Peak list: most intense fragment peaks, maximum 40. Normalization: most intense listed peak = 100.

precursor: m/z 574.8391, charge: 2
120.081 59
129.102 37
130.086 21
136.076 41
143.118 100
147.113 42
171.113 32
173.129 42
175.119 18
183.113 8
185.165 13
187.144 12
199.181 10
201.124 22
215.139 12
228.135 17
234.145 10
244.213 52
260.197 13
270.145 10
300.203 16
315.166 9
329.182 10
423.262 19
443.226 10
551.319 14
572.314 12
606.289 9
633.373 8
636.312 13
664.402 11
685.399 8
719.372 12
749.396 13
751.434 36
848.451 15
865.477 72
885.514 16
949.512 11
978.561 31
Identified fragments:
m/z 147.113: y1 +K
m/z 260.197: y2 +I
m/z 423.262: y3 +Y
m/z 551.319: y4 +Q
m/z 664.402: y5 +L
m/z 751.434: y6 +S
m/z 865.477: y7 +N
m/z 978.561: y8 +I
m/z 171.113: b2 +GI
m/z 129.102: y1-H2O
m/z 130.086: y1-NH3
m/z 848.451: y7-NH3
m/z 143.118: a2
m/z 173.129: internal SL-CO
m/z 183.113: internal SL-H2O
m/z 201.124: internal SL
m/z 228.135: internal IN
m/z 315.166: internal INS
m/z 329.182: internal SLQ
m/z 443.226: internal NSLQ
m/z 136.076: immonium Y
Best match: GIINSLQYIK (0.99)
Formula: C53H89N13O15
Mass error: +3.1 ppm
Explained intensity: 66%
Bonds covered: 8 of 9
Residues whose order the peaks leave open: G1-I2

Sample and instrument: Sample origin: Entamoeba histolytica HM-1:IMSS. DSP crosslinking, anti-HA agarose immunoprecipitation, HA-peptide elution; SP3 cleanup, reduction/alkylation, on-bead trypsin digestion; nanoLC C18 reverse-phase, Orbitrap Fusion Lumos DDA with HCD; Mascot/Scaffold search. Sample conditions: strain: HM-1:IMSS; material: trophozoites; genotype: HA-EhRacM overexpression; treatment: DSP crosslinking; medium: BIS medium; extract: anti-HA co-immunoprecipitation eluate. The sample was digested using trypsin. MS/MS acquired on Orbitrap Fusion Lumos.